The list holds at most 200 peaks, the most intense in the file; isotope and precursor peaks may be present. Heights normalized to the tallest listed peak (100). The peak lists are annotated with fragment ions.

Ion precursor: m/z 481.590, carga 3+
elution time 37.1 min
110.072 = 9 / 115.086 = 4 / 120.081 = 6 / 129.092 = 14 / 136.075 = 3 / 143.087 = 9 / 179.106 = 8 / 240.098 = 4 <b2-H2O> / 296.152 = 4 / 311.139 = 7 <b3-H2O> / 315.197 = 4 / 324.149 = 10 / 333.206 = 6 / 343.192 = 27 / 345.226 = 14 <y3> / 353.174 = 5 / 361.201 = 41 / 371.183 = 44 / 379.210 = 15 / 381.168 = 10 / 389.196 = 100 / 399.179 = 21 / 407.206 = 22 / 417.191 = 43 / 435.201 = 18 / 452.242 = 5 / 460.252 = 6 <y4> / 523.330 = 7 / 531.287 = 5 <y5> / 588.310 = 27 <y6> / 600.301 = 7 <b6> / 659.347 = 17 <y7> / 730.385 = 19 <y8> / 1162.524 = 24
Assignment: EQAASLIAAGADGLR
Confidence in the match: confident
Modifications: none
Calculated monoisotopic mass: 1441.7525 Da
Explained intensity: 19%
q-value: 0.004

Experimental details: The peptides result from digestion with trypsin.